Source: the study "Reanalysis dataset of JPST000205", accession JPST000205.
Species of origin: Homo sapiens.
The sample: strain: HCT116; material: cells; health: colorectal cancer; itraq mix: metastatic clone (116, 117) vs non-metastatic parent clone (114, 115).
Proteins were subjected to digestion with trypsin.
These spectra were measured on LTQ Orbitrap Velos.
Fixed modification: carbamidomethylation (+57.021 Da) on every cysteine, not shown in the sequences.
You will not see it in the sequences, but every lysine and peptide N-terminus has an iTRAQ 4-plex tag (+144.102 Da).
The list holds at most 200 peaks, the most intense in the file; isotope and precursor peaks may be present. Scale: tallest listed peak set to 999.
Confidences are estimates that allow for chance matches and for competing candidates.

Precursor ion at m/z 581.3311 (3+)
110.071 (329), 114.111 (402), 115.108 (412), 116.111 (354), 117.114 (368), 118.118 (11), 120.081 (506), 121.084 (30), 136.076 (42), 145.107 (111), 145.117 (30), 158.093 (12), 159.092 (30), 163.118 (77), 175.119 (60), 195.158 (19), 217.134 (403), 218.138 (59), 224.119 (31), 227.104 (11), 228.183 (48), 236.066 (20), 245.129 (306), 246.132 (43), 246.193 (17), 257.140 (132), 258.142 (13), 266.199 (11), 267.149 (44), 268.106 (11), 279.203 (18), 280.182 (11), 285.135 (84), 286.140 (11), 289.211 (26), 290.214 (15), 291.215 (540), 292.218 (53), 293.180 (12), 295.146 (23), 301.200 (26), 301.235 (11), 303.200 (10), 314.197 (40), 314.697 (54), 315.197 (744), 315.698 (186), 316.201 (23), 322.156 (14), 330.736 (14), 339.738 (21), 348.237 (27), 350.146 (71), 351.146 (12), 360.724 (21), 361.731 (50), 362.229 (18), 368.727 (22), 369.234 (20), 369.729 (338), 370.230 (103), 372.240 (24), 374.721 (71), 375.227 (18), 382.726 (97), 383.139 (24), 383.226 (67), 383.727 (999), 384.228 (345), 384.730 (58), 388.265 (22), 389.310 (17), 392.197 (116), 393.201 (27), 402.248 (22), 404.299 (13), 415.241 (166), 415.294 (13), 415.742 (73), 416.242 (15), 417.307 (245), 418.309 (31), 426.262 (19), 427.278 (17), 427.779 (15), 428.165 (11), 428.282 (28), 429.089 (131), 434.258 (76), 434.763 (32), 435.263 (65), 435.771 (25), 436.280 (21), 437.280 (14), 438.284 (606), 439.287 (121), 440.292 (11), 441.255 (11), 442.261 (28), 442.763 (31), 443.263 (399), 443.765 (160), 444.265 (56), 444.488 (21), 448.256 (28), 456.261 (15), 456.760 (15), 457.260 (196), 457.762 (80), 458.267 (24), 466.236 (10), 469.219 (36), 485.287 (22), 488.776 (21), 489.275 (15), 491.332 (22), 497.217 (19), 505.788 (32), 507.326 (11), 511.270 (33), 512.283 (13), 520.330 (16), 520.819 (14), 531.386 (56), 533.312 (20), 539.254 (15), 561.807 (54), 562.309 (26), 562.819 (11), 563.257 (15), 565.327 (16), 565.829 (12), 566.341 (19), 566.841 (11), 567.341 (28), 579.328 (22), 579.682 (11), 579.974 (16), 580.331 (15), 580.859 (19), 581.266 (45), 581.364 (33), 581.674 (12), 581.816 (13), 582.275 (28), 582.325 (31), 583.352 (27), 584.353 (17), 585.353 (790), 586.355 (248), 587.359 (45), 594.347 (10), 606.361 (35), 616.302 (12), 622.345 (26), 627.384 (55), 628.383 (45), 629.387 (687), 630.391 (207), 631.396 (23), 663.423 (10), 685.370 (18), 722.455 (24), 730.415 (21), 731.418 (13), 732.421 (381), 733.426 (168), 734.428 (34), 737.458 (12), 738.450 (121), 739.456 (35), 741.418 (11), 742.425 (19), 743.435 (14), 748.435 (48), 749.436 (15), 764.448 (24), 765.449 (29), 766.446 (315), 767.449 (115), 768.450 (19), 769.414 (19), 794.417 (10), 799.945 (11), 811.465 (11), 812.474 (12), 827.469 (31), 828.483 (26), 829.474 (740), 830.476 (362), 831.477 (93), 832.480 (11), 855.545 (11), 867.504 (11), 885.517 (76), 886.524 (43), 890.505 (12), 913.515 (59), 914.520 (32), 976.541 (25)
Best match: KPDHFPFFFK - very strong, 99%
PTMs: only the fixed ones; Error: -0.1 ppm; Share of listed intensity explained: 76%
Fragment assignments:
110.071	imm H
114.111	tag reporter
115.108	tag reporter
116.111	tag reporter
117.114	tag reporter
118.118	tag reporter M+1
120.081	imm F
121.084	imm F M+1
217.134	int. FP-CO
218.138	int. FP-CO M+1
245.129	int. FP
246.132	int. FP M+1
257.140	int. HF-CO
258.142	int. HF-CO M+1
267.149	int. FF-CO
285.135	int. HF
286.140	int. HF M+1
291.215	y1
292.218	y1 M+1
293.180	y3 2+
295.146	int. FF
315.197	b3 2+
315.698	b3 2+ M+1
316.201	b3 2+ M+2
350.146	int. PDH
351.146	int. PDH M+1
374.721	b4-H2O 2+
375.227	b4-H2O 2+ M+1
383.727	b4 2+
384.228	b4 2+ M+1
384.730	b4 2+ M+2
389.310	a1
392.197	int. FPF
393.201	int. FPF M+1
415.241	y5 2+
415.742	y5 2+ M+1
416.242	y5 2+ M+2
417.307	b1
418.309	b1 M+1
438.284	y2
439.287	y2 M+1
440.292	y2 M+2
448.256	b5-H2O 2+
457.260	b5 2+
457.762	b5 2+ M+1
458.267	b5 2+ M+2
488.776	y6 2+
489.275	y6 2+ M+1
497.217	int. PDHF
505.788	b6 2+
567.341	y3-H2O
585.353	y3
586.355	y3 M+1
587.359	y3 M+2
629.387	b3
630.391	b3 M+1
631.396	b3 M+2
732.421	y4
733.426	y4 M+1
734.428	y4 M+2
738.450	a4
739.456	a4 M+1
748.435	b4-H2O
749.436	b4-H2O M+1
766.446	b4
767.449	b4 M+1
768.450	b4 M+2
829.474	y5
830.476	y5 M+1
831.477	y5 M+2
832.480	y5 M+3
885.517	a5
886.524	a5 M+1
913.515	b5
914.520	b5 M+1
976.541	y6